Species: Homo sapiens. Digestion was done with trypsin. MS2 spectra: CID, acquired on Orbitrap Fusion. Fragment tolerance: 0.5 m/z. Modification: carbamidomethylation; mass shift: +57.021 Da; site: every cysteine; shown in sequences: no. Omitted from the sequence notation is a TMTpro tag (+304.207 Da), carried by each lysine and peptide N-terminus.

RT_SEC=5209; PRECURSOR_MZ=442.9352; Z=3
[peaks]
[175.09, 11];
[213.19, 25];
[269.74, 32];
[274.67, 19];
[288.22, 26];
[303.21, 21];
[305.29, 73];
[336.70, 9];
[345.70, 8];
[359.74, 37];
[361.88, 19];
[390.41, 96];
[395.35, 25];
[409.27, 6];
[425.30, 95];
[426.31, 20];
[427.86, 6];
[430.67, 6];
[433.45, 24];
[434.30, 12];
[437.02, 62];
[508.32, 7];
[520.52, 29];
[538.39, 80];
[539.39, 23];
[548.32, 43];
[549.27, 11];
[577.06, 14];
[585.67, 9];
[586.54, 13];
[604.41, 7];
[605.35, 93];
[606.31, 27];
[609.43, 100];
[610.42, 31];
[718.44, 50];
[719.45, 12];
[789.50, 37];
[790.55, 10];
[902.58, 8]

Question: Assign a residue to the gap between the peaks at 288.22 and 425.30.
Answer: Observed difference: 137.08. Matching residue: histidine (H). Residue mass: 137.06.

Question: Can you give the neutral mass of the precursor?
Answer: That works out to 1325.784 Da: (m/z − 1.00728) × 3.

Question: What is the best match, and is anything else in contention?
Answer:
1. QDGLALHIR [99%]

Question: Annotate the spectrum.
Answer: y1 (175.09) | y3^2 (213.19) | y4^2 (269.74) | b2^2 (274.67) | y2 (288.22) | b3^2 (303.21) | y5^2 (305.29) | b4^2 (359.74) | y6^2 (361.88) | y7^2 (390.41) | b5^2 (395.35) | y3 (425.30) | y3 M+1 (426.31) | b1 (433.45) | parent-H2O^3 (437.02) | b7^2 (520.52) | y4 (538.39) | y4 M+1 (539.39) | b2 (548.32) | b2 M+1 (549.27) | b8^2 (577.06) | b3 (605.35) | b3 M+1 (606.31) | y5 (609.43) | y5 M+1 (610.42) | b4 (718.44) | b4 M+1 (719.45) | b5 (789.50) | b5 M+1 (790.55) | b6 (902.58)

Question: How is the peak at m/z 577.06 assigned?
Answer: The peak at m/z 577.06 is b8^2: the first 8 residues (QDGLALHI), charge 2+.